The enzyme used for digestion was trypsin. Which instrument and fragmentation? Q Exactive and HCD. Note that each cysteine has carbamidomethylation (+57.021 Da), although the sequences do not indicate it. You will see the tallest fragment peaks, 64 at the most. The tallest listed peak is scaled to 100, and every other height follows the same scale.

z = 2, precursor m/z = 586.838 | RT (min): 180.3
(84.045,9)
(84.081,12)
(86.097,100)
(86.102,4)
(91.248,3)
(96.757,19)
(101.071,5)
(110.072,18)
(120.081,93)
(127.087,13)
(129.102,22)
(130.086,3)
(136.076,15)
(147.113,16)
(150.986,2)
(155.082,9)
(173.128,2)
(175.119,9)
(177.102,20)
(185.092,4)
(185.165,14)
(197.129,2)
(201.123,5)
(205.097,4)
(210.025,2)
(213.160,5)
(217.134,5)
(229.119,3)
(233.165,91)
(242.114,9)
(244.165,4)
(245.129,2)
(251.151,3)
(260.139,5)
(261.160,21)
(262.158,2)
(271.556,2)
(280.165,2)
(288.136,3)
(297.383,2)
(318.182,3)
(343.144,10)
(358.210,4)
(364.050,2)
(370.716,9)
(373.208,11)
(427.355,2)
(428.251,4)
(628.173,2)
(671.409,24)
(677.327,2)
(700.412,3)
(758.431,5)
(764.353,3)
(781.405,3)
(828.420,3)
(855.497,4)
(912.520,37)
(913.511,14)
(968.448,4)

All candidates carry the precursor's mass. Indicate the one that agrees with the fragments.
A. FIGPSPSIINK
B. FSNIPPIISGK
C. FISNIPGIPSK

Answer: A
Ion matches (b and y): 7 for A, 1 for B and 4 for C.

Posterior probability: 99%
Annotated peaks:
  84.081 immonium K-NH3
  86.097 immonium L/I
  120.081 immonium F
  127.087 int. GP-CO
  129.102 y1-H2O
  130.086 y1-NH3
  147.113 y1
  155.082 int. GP
  173.128 int. SI-CO
  185.092 int. PS
  201.123 int. SI
  233.165 a2
  242.114 int. GPS
  261.160 b2
  318.182 b3
  370.716 y7-H2O²⁺
  428.251 y8²⁺
  671.409 y6
  855.497 y8
  912.520 b9